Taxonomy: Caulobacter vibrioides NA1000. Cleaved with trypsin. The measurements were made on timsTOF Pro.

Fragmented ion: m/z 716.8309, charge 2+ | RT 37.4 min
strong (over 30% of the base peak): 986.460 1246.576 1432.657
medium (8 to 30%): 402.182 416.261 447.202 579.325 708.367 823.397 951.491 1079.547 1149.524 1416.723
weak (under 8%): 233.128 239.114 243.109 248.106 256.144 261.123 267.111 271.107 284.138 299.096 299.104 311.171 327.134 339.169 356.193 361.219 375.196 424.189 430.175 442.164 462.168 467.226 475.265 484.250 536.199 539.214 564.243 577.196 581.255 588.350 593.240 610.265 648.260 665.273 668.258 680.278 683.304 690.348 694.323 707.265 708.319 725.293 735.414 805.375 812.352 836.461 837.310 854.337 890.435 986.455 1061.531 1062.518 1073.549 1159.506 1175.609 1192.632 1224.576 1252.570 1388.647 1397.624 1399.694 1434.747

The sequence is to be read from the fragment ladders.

The precursor ion at m/z 716.8309 carries charge 2+, so its neutral mass is 1431.647 Da.

y ions, from the C-terminus, starting at water plus a proton (19.018):
y(n) 416.261: +397.243 = an unread stretch
y(n) 579.325: +163.064 = Y
y(n) 708.367: +129.042 = E
y(n) 823.397: +115.030 = D
y(n) 986.460: +163.063 = Y
y(n) 1149.524: +163.064 = Y
y(n) 1246.576: +97.052 = P
Step from the last y ion to MH+: 186.08 = W

Reading the b ions from the N-terminus, with a proton (1.007) as the start:
b2 284.138: +283.131 = a gap that could be P + W
b3 447.202: +163.064 = Y
b4 610.265: +163.063 = Y
b5 725.293: +115.028 = D
b6 854.337: +129.044 = E

What the steps support is WPYYDEY[gap 397.243]; they leave the rest open.

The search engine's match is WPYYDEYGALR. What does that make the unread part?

Gap 397.243 -> GALR (397.244)
Whole peptide: calculated 1431.646 Da, measured 1431.647.

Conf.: 99%
Labelled peaks: precursor 1432.657, y10 1246.576, y8 986.460, y7 823.397, y9 1149.524, y6 708.367, y5 579.325, y4 416.261, b3 447.202, precursor-NH3++ 708.319, b2 284.138, b5 725.293, internal PY-CO 233.128, internal PYY 424.189, a2 256.144, internal PYYD 539.214, internal PY 261.123, b4 610.265, y7-H2O 805.375, internal PYYDE 668.258, internal YYD 442.164, b6 854.337, internal YY 327.134